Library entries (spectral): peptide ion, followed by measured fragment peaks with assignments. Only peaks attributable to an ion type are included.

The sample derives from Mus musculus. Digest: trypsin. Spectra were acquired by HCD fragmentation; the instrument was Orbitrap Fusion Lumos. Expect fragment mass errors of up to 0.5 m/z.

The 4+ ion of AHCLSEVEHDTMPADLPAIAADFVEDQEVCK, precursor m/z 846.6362
pk 250.2 6 <y2>
pk 284.1 24 <a3>
pk 312.2 4 <b3>
pk 349.2 4 <y3>
pk 478.3 4 <y4>
pk 589.4 5 <y5-NH3>
pk 612.0 14 <b11^2>
pk 677.5 15 <b12^2 or y12^2>
pk 721.4 8 <y6>
pk 740.3 3 <b7>
pk 818.1 3 <y15^2>
pk 819.2 100 <b15^2>
pk 832.4 3 <y7-H2O>
pk 850.4 19 <y7>
pk 875.7 57 <b16^2>
pk 924.3 8 <b17^2>
pk 949.5 14 <y8>
pk 950.5 9 <y8 13C>
pk 959.7 18 <b18^2>
pk 1096.6 10 <y9>
pk 1121.6 3 <b10>
pk 1211.6 19 <y10>
pk 1212.6 13 <y10 13C>
pk 1222.7 3 <b11>
pk 1282.7 15 <y11>
pk 1283.7 11 <y11 13C>
pk 1353.7 24 <y12>
pk 1354.6 22 <y12 13C>
How sure: 0.99